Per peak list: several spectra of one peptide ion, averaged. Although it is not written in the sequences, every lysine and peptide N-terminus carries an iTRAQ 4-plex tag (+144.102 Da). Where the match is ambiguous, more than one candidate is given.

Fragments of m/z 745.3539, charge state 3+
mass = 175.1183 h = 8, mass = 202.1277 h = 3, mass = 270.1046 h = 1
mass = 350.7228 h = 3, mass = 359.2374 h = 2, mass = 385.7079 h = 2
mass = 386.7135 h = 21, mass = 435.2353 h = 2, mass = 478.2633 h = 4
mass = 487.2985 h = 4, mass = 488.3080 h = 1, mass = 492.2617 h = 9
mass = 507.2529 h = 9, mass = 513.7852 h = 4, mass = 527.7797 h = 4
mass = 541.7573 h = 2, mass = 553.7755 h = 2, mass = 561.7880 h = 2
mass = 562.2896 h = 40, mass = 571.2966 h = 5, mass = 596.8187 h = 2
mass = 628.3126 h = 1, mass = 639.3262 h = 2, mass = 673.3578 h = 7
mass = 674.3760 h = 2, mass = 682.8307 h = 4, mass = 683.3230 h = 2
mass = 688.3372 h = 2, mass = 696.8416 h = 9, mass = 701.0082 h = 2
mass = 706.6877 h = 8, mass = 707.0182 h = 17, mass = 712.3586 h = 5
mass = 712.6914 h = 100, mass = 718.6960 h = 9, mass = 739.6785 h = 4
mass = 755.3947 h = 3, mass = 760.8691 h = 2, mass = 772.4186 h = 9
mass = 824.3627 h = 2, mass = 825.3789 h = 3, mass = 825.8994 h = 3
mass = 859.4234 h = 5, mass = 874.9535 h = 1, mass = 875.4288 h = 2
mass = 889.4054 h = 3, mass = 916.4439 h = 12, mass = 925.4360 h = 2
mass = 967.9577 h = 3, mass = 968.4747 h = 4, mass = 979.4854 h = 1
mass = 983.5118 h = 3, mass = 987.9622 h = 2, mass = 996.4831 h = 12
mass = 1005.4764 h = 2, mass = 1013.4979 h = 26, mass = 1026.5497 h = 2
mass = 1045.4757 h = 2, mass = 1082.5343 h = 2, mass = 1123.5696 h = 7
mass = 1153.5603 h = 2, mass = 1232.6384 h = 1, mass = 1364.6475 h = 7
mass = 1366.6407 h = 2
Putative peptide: GWLRDPNAS(+79.97)PGDAGEQAIR
P(correct): 99%
Next best: n/a
PTMs: phosphorylation on S9
Calculated mass: 2233.0399 Da
Share of listed intensity explained: 74%
Backbone bonds with an ion: 12 of 18
From protein: Vinculin (Vcl, Q64727)
Position in protein: 282-300
Order not fixed by the main ion series: W2-D5, D12-A13, G14-E15, A17-I18
Peak annotations:
mass = 175.1183 h = 8 id = y1, mass = 202.1277 h = 3 id = b1, mass = 270.1046 h = 1 id = int(PGD)
mass = 350.7228 h = 3 id = n/a, mass = 359.2374 h = 2 id = y3, mass = 385.7079 h = 2 id = n/a
mass = 386.7135 h = 21 id = b5(2+), mass = 435.2353 h = 2 id = b6(2+), mass = 478.2633 h = 4 id = n/a
mass = 487.2985 h = 4 id = y4, mass = 488.3080 h = 1 id = y4 iso1, mass = 492.2617 h = 9 id = b7(2+)
mass = 507.2529 h = 9 id = y10(2+), mass = 513.7852 h = 4 id = n/a, mass = 527.7797 h = 4 id = b8(2+)
mass = 541.7573 h = 2 id = y11-98(2+), mass = 553.7755 h = 2 id = n/a, mass = 561.7880 h = 2 id = n/a
mass = 562.2896 h = 40 id = b9-98(2+), mass = 571.2966 h = 5 id = int(WLRD), mass = 596.8187 h = 2 id = n/a
mass = 628.3126 h = 1 id = n/a, mass = 639.3262 h = 2 id = b11-98(2+), mass = 673.3578 h = 7 id = y6
mass = 674.3760 h = 2 id = n/a, mass = 682.8307 h = 4 id = y14-98(2+), mass = 683.3230 h = 2 id = y14-98(2+) iso1
mass = 688.3372 h = 2 id = n/a, mass = 696.8416 h = 9 id = b12-98(2+), mass = 701.0082 h = 2 id = n/a
mass = 706.6877 h = 8 id = n/a, mass = 707.0182 h = 17 id = n/a, mass = 712.3586 h = 5 id = n/a
mass = 712.6914 h = 100 id = precursor-98(3+), mass = 718.6960 h = 9 id = n/a, mass = 739.6785 h = 4 id = precursor-17(3+)
mass = 755.3947 h = 3 id = b5-17, mass = 760.8691 h = 2 id = b14-98(2+), mass = 772.4186 h = 9 id = b5
mass = 824.3627 h = 2 id = n/a, mass = 825.3789 h = 3 id = n/a, mass = 825.8994 h = 3 id = n/a
mass = 859.4234 h = 5 id = y8, mass = 874.9535 h = 1 id = n/a, mass = 875.4288 h = 2 id = n/a
mass = 889.4054 h = 3 id = n/a, mass = 916.4439 h = 12 id = y9, mass = 925.4360 h = 2 id = n/a
mass = 967.9577 h = 3 id = n/a, mass = 968.4747 h = 4 id = n/a, mass = 979.4854 h = 1 id = n/a
mass = 983.5118 h = 3 id = b7, mass = 987.9622 h = 2 id = n/a, mass = 996.4831 h = 12 id = n/a
mass = 1005.4764 h = 2 id = n/a, mass = 1013.4979 h = 26 id = y10, mass = 1026.5497 h = 2 id = n/a
mass = 1045.4757 h = 2 id = n/a, mass = 1082.5343 h = 2 id = n/a, mass = 1123.5696 h = 7 id = b9-98
mass = 1153.5603 h = 2 id = y12-98, mass = 1232.6384 h = 1 id = n/a, mass = 1364.6475 h = 7 id = y14-98
mass = 1366.6407 h = 2 id = n/a

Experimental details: The sample originates from Mus musculus. Fragmentation was carried out by HCD.